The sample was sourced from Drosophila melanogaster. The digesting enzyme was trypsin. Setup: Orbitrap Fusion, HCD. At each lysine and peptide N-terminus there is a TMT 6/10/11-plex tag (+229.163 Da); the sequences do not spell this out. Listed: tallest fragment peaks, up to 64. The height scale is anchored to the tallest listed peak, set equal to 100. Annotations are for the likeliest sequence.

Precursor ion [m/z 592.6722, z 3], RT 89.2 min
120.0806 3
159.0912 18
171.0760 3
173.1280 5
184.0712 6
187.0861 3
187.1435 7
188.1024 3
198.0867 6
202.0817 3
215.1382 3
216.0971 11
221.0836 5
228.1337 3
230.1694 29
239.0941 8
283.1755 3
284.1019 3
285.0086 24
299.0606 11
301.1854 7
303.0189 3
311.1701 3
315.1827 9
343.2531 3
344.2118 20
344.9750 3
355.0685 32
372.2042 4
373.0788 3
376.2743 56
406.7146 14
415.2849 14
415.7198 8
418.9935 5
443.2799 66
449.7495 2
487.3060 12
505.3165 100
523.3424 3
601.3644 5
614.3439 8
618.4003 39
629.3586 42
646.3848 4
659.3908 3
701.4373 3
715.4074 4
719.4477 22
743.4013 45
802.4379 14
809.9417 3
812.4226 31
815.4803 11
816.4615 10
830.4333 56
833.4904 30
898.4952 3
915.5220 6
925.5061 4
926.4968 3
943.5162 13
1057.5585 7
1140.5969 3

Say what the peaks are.
y1: 376.2743
y2: 505.3165
y3: 618.4003
y4: 719.4477
y5: 833.4904
b1: 344.2118
b2: 443.2799
b3: 629.3586
b4: 743.4013
b5: 830.4333
b6: 943.5162
b7: 1057.5585
y2-H2O: 487.3060
y4-H2O: 701.4373
y5-H2O: 815.4803
y5-NH3: 816.4615
b5-H2O: 812.4226
b6-H2O: 925.5061
b6-NH3: 926.4968
b8-H2O: 1140.5969
a2: 415.2849
a3: 601.3644
a4: 715.4074
a5: 802.4379
a6: 915.5220
int. NS-H2O: 184.0712
int. TL-CO: 187.1435
int. NT-CO: 188.1024
int. NT-H2O: 198.0867
int. NS: 202.0817
int. TL: 215.1382
int. NT: 216.0971
int. LN: 228.1337
imm W: 159.0912
cleaved tag: 230.1694

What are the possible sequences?
NVWNSLNTLEK, near certain

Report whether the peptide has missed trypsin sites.
No missed cleavages.